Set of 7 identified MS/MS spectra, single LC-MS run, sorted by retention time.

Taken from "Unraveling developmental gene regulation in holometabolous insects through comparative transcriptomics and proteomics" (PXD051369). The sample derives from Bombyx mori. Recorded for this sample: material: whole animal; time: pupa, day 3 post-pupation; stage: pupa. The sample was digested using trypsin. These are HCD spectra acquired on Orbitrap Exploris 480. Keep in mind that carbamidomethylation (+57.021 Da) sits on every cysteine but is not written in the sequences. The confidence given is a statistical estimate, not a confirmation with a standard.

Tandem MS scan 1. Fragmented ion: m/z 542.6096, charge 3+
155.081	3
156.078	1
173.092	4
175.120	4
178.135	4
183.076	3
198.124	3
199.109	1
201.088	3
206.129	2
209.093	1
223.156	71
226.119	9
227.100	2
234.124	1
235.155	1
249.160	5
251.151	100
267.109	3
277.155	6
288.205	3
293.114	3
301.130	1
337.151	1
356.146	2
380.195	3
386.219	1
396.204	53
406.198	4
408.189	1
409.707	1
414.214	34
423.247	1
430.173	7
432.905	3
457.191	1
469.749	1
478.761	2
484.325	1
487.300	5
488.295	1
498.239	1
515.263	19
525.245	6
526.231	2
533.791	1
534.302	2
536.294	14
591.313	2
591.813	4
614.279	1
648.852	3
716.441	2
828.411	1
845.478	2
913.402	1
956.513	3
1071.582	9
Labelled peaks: {"y1 +R": 175.120, "y4 +PSK": 487.300, "y6 +TK": 716.441, "y7 +E": 845.478, "y7++": 423.247, "y9 +PE": 1071.582, "y9++": 536.294, "y11++ +PQ": 648.852, "y11+++": 432.905, "b2 +EA": 201.088, "y8-H2O": 956.513, "y8-H2O++": 478.761, "y10-H2O++": 591.313, "y10-NH3++": 591.813, "b2-H2O": 183.076, "a2": 173.092}
Top hit: EAEPQPEETKPSKR
Reliability: 90%
Formula: C68H112N20O26
Bonds covered: 7 of 13
Stretches of unproven order: E1-A2, P4-Q5, P6-E7, T9-K10, P11-K13

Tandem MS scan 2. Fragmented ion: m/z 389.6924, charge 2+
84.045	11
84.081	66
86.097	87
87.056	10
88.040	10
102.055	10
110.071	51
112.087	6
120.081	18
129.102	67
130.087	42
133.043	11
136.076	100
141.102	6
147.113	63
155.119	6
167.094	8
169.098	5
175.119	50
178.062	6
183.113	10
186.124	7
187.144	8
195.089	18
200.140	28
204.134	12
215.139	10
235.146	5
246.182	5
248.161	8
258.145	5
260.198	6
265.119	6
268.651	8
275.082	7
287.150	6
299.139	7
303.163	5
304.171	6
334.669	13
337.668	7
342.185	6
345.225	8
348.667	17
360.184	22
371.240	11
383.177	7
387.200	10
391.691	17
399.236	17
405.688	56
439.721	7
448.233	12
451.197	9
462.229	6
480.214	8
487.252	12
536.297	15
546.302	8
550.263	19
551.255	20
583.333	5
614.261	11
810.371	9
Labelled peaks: {"y1 +K": 147.113, "y4 +DM[Oxidation]A": 480.214, "y5 +A": 551.255, "y1-H2O": 129.102, "y1-NH3": 130.087, "y5-CH4SO": 487.252, "b6-H2O": 614.261, "a1": 87.056, "a2": 200.140, "immonium K-NH3": 84.081, "immonium L/I": 86.097, "immonium D": 88.040}
Top hit: NLADM[Oxidation]AK
Reliability: 95%
Formula: C31H55N9O12S
Bonds covered: 3 of 6
Stretches of unproven order: N1-L2, D4-A6

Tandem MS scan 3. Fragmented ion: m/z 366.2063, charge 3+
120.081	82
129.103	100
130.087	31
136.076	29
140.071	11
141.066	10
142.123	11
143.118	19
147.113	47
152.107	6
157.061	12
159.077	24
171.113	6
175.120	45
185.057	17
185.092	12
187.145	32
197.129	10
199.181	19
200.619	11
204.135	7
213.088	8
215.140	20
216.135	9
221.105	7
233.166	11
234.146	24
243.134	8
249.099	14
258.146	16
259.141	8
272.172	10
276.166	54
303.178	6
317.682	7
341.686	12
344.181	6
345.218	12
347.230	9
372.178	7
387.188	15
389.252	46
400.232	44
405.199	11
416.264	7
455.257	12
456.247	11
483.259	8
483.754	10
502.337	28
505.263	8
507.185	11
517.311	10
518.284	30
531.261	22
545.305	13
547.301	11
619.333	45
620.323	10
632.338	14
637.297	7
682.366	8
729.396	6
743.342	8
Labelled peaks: {"y1 +K": 147.113, "y2 +S": 234.146, "y3 +L": 347.230, "b5": 637.297, "y1-H2O": 129.103, "y1-NH3": 130.087, "y2-H2O": 216.135, "y8-H2O++": 483.259, "y8-NH3++": 483.754}
Top hit: LQHEELLSK
Reliability: 90%
Formula: C48H81N13O16
Bonds covered: 4 of 8
Stretches of unproven order: L1-E5

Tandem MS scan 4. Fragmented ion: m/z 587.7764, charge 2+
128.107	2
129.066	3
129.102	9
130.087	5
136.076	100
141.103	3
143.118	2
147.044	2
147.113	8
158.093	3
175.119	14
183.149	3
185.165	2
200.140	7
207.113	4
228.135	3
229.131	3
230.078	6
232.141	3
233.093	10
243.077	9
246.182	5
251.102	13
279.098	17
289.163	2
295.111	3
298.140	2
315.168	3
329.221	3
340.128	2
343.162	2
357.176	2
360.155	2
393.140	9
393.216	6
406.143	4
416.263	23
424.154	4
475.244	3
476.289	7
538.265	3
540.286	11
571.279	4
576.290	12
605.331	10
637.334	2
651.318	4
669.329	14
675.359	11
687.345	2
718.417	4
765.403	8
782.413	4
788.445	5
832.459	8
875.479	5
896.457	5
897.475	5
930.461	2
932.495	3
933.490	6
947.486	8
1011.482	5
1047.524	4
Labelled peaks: {"y1 +K": 147.113, "y2 +V": 246.182, "y3 +M[Oxidation]": 393.216, "y4 +F": 540.286, "y5 +E": 669.329, "y6 +I": 782.413, "y7 +N": 896.457, "y8 +D": 1011.482, "b2 +YD": 279.098, "b3 +N": 393.140, "y1-H2O": 129.102, "y1-NH3": 130.087, "y3-CH4SO": 329.221, "y4-CH4SO": 476.289, "y5-CH4SO": 605.331, "y5-H2O": 651.318, "y6-CH4SO": 718.417, "y7-CH4SO": 832.459, "y8-CH4SO": 947.486, "a2": 251.102, "int(NI-CO)": 200.140, "int(NI)": 228.135, "int(DN)": 230.078, "int(FM[Oxidation])": 295.111, "int(DNI)": 343.162, "int(NIE)": 357.176, "int(EFM[Oxidation]-H2O)": 406.143, "int(EFM[Oxidation])": 424.154, "immonium Y": 136.076}
Top hit: YDNIEFM[Oxidation]VK
Reliability: 99%
Formula: C53H79N11O17S
Bonds covered: 8 of 8
Stretches of unproven order: none

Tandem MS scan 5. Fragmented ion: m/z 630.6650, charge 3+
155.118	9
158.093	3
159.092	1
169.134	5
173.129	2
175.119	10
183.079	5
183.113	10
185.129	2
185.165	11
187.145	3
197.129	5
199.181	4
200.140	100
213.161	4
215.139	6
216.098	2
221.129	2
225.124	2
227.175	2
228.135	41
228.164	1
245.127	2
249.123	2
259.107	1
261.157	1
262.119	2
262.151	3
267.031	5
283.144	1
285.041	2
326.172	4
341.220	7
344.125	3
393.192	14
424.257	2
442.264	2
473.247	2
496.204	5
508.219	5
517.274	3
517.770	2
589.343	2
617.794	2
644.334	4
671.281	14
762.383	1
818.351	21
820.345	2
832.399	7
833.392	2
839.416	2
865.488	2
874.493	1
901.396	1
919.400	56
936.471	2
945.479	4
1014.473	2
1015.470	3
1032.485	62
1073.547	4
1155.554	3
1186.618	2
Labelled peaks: {"y1 +R": 175.119, "y5": 644.334, "y7 +GM": 832.399, "y8 +I": 945.479, "y8++": 473.247, "y9 +Q": 1073.547, "y10 +I": 1186.618, "y14++": 839.416, "b2 +LV": 213.161, "y1-NH3": 158.093, "a2": 185.165}
Top hit: LVFNTEIQIGMPKEDR
Reliability: 90%
Next best: TVGMLKNIITFYDMSR at M+1 - 5%
Formula: C83H136N22O26S
Bonds covered: 7 of 15
Stretches of unproven order: L1-V2, F3-E6, G10-M11, P12-D15
Likely co-fragmented peptide: NIITFYDMSR (2+, m/z 630.31): b2 228.135, y2 262.151, b3 341.220, y3 393.192, b4 442.264, y4 508.219, y5 671.281, y6 818.351, y7 919.400, y8 1032.485

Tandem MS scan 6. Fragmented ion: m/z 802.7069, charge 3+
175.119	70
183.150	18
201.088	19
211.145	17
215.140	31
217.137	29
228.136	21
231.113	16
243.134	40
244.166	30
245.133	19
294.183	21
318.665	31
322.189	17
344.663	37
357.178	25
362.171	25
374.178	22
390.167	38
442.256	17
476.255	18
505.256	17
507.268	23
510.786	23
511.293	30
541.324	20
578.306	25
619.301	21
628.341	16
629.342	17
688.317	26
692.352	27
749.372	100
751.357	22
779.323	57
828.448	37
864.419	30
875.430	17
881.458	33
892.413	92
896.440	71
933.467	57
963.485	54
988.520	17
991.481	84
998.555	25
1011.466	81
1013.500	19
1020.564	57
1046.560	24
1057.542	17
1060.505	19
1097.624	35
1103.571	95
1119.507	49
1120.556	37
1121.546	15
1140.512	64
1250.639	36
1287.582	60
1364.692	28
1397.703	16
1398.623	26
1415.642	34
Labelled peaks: {"y1 +R": 175.119, "y2 +F": 322.189, "y4 +NA": 507.268, "y5 +A": 578.306, "y6 +N": 692.352, "y7 +G": 749.372, "y8 +F": 896.440, "y9 +D": 1011.466, "y10 +E": 1140.512, "y11 +F": 1287.582, "y12 +Q": 1415.642, "b4": 505.256, "b5 +N": 619.301, "b6 +C": 779.323, "b6++": 390.167, "b7 +L": 892.413, "b8 +V": 991.481, "y12-NH3": 1398.623, "a7": 864.419, "a8": 963.485, "int(VQ)": 228.136}
Top hit: RYGQNCLVQFEDFGNANAFR
Reliability: 99%
Formula: C105H152N32O32S
Bonds covered: 15 of 19
Stretches of unproven order: R1-Q4, N17-A18

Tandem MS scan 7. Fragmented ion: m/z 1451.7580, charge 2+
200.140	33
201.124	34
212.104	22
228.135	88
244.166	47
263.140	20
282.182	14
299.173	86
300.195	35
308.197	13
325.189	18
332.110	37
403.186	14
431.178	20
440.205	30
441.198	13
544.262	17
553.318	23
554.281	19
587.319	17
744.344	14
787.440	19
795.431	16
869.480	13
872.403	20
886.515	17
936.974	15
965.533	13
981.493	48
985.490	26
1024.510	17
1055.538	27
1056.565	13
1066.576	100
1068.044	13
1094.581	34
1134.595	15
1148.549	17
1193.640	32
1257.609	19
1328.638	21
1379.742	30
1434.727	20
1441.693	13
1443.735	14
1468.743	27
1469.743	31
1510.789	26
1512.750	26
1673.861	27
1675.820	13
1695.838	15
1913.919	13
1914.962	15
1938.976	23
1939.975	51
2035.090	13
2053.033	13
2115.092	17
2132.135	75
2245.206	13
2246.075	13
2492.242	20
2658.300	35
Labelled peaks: {"y2 +PK": 244.166, "y8": 965.533, "y9 +E": 1094.581, "y12 +PYN": 1468.743, "y16": 1938.976, "b2 +NI": 228.135, "b3 +A": 299.173, "a2": 200.140, "int(ALP)": 282.182, "int(LPN)": 325.189, "y12 isotope": 1469.743, "y16 isotope": 1939.975}
Top hit: NIALPNLDLPMELPYNEQFSLFVPK
Reliability: 90%
Formula: C136H208N30O38S
Bonds covered: 7 of 24
Stretches of unproven order: N1-I2, L4-L9, P10-L13, P14-N16, Q18-V23, P24-K25